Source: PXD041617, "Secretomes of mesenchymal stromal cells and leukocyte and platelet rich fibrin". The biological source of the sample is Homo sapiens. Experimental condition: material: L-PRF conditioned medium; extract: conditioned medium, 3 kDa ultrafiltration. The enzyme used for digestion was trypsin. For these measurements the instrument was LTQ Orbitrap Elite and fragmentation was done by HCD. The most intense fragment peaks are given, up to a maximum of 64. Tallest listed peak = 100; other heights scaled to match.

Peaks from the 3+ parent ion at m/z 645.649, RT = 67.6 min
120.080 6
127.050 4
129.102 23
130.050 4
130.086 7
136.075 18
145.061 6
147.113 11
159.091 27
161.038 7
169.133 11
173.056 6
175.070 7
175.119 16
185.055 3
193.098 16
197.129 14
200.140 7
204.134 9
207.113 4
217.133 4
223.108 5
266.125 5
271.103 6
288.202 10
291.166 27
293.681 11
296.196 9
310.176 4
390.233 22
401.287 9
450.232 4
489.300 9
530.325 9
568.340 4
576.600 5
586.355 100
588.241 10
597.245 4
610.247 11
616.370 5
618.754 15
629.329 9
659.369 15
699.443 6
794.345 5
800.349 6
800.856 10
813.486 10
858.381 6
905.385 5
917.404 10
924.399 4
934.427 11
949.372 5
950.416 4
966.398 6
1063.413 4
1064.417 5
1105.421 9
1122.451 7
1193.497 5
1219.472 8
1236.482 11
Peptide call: C(cam)RTPC(cam)TVSC(cam)NIPVVSGK (high)
Explained intensity: 51%
Bond coverage: 8 of 16
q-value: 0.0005
Species: Homo sapiens
Peptide ends: one end was not made by the enzyme
Interpreted peaks:
y1: 147.11
y2: 204.13
y3: 291.17
y4: 390.23
y5: 489.30
y6: 586.36
y6^2: 293.68
y7: 699.44
y8: 813.49
b9: 1122.45
b10: 1236.48
b10^2: 618.75
y1-H2O: 129.10
y1-NH3: 130.09
y6-H2O: 568.34
b9-NH3: 1105.42
b10-NH3: 1219.47
SG-H2O internal: 127.05
SG internal: 145.06
PV-CO internal: 169.13
PV internal: 197.13
PVV internal: 296.20